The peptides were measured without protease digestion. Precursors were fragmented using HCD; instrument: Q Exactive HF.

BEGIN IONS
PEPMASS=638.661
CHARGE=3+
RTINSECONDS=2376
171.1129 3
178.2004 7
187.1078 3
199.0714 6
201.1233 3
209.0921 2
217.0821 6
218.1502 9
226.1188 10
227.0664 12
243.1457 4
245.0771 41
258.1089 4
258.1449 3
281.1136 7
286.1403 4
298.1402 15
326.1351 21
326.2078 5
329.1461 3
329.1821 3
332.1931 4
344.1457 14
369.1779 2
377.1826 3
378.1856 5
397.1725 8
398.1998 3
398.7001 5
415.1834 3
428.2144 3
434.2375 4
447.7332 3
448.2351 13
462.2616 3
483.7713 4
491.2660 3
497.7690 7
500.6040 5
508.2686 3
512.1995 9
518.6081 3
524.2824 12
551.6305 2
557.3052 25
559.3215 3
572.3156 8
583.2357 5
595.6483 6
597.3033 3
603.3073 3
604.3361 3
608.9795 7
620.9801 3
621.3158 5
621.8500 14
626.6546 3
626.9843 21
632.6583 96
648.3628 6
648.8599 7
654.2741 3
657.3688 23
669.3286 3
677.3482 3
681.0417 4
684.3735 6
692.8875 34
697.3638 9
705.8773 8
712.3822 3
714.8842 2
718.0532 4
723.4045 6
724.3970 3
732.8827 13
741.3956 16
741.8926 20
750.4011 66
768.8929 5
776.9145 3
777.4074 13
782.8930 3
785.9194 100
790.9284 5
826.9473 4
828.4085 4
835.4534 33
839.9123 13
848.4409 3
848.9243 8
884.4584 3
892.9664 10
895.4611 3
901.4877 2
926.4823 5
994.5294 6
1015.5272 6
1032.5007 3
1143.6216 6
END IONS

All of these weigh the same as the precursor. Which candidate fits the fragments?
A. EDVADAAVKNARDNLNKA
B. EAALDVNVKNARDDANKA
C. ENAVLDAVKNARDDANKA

A.

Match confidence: 99%
Assignments: y15^2 = 785.92; p-H2O^3 = 632.66; y14^2 = 750.40; b2 = 245.08; y13^2 = 692.89; y16^2 = 835.45; y16^3 = 557.31; y12^2 = 657.37; b3-H2O = 326.14; y14-NH3^2 = 741.89; y14-H2O^2 = 741.40; y11^2 = 621.85; b3 = 344.15; y15-NH3^2 = 777.41; b16-H2O^2 = 839.91; y15^3 = 524.28; b2-H2O = 227.07; y17^2 = 892.97; b5-H2O = 512.20; y2 = 218.15; y10^2 = 572.32; b4-H2O = 397.17; b16^2 = 848.92; y12-NH3^2 = 648.86; y13-NH3^2 = 684.37; y10 = 1143.62; y12-H2O^2 = 648.36; y9 = 1015.53; a2 = 217.08; y17^3 = 595.65; b6-H2O = 583.24; int(ADA) = 258.11; y3 = 332.19; int(DVA) = 286.14; int(KN) = 243.15; y16-NH3^2 = 826.95; b15-H2O^2 = 782.89; y15-H2O^2 = 776.91; b7-H2O = 654.27; y5 = 559.32; int(ADAA) = 329.15; y2-NH3 = 201.12; y9^2 = 508.27; int(VA) = 171.11; b4 = 415.18; y8-NH3 = 884.46; b13-H2O^2 = 669.33; y8 = 901.49